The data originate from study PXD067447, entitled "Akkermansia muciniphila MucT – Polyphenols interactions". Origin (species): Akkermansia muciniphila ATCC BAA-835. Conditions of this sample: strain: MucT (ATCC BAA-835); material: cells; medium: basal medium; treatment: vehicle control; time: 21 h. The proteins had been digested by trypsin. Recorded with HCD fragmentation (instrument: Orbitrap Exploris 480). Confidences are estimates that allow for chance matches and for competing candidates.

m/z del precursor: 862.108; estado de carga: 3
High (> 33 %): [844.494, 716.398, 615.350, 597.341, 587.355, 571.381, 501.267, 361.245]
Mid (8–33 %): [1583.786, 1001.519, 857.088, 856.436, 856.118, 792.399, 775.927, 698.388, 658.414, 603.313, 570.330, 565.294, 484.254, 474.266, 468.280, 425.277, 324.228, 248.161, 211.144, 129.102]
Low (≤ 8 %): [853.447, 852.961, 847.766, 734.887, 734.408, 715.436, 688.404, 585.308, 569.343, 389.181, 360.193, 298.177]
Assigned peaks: b8 at 1001.519, b8++ at 501.267, b9++ at 565.294, b12++ at 734.887, b13 at 1583.786, b13++ at 792.399, precursor-NH3+++ at 856.436, int. GTVM at 389.181
Peptide call: VVRNNRFDQPIEDSHTLGTVMR (prob. 60%); other (prob. 40%)